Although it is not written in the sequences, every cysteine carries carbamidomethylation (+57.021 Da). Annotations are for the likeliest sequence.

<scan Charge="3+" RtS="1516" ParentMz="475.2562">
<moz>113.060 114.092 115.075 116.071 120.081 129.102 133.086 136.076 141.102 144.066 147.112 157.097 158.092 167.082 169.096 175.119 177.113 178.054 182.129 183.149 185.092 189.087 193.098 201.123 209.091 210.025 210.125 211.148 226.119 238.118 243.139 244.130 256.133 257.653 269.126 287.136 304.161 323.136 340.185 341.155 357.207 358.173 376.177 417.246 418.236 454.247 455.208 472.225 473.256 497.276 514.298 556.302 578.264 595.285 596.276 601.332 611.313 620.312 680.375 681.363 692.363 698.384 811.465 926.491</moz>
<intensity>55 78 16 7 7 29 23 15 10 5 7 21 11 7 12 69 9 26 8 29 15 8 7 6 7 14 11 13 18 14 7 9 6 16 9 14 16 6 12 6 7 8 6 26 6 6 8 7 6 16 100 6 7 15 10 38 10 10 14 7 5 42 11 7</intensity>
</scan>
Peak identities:
y1	175.119
y2	304.161
y3	417.246
y4	514.298
y4 2+	257.653
y5	601.332
y6	698.384
y7	811.465
y8	926.491
b2	256.133
y1-NH3	158.092
y2-NH3	287.136
y4-NH3	497.276
y6-H2O	680.375
y6-NH3	681.363
b2-H2O	238.118
b5-H2O	595.285
a1	114.092
PS-CO internal	157.097
PS-H2O internal	167.082
PS internal	185.092
KD internal	244.130
PIE internal	340.185
NKD internal	358.173
Peptide matches: {"[+42.0106]-VNNKDLPSPIER": 0.90}
Mods: acetylation on the N-terminus | Precursor mass error: +0.1 ppm | Bonds covered: 9 of 11 | Observed mass: 1422.747 Da | Residues the ladder does not order: V1-N2, N3-K4

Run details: In terms of species, the sample is from Mus musculus. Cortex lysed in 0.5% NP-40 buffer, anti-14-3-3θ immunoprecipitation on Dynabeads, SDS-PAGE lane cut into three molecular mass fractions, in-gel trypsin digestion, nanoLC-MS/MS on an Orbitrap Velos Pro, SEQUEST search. Recorded for this sample: material: cerebral cortex; genotype: Cre control; sex: female; time: 3 months of age; extract: anti-14-3-3θ immunoprecipitation. Digestion enzyme: trypsin. Measured on LTQ Orbitrap Velos (HCD).